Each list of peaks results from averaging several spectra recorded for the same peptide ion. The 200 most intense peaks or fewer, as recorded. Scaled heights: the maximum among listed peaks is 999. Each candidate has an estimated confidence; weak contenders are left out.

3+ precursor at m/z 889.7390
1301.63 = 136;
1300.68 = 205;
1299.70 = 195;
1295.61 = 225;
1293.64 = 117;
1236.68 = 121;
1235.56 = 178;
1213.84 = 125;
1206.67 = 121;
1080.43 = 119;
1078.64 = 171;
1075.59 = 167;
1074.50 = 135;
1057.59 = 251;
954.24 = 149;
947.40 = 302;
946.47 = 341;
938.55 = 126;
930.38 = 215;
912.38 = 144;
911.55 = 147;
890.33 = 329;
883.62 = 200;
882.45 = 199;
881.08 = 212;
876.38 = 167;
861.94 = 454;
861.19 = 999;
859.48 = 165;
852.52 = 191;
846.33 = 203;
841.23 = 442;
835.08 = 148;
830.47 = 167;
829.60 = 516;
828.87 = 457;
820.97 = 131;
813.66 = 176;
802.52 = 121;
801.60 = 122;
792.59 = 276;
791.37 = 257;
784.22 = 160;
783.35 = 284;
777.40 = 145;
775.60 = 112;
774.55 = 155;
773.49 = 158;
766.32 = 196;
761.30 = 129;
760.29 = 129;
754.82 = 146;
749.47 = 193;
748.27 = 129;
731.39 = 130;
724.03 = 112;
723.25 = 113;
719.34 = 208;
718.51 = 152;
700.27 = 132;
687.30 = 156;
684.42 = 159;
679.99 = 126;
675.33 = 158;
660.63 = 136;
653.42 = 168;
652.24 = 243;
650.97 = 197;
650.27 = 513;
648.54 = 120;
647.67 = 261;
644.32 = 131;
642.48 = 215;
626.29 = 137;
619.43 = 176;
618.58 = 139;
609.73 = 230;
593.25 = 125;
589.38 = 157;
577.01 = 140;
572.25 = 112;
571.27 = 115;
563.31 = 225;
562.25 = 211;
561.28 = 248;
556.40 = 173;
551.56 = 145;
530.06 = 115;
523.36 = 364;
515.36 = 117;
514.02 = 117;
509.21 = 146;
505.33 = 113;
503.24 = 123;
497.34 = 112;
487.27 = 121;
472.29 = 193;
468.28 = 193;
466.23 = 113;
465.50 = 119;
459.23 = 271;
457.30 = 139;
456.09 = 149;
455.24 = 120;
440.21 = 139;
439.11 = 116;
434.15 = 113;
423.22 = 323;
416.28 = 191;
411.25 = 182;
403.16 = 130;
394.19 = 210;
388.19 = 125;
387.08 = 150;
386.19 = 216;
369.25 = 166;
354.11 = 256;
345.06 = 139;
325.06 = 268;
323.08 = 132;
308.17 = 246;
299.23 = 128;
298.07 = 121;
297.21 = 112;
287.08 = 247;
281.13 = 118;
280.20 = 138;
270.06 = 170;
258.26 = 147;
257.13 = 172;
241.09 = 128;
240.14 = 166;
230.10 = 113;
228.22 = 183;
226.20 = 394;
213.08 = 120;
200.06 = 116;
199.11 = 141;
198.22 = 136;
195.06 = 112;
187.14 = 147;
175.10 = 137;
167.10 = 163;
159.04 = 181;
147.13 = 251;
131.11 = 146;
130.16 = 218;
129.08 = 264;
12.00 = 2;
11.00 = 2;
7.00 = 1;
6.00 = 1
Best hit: SAQSTGEQGTPPLNPQQYMETM(ox)QK
Posterior probability: 90%
Lower-ranked matches: nothing close
Calculated monoisotopic mass: 2666.1952 Da | Share of listed intensity explained: 18% | Residues the ladder does not order: S1-A2, S4-G9, L13-N14, P15-Q16, T21-Q23
Matched peaks: y14^2+ (861.19), y10^2+ (650.27), y4 (523.36), y7 (946.47), y6 (783.35), y1-H2O (129.08), y1 (147.13), b3 (287.08), y5 (652.24), b10-NH3 (930.38), b9 (846.33), y6-NH3 (766.32), b2 (159.04), y2-H2O (257.13), y6 13C (784.22), y15^2+ (911.55), y8 (1074.50), b12^2+ (571.27)

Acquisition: The origin of the sample is Zea mays. For these spectra the fragmentation method was HCD. Low-resolution MS/MS; allow 0.5 m/z on fragment masses.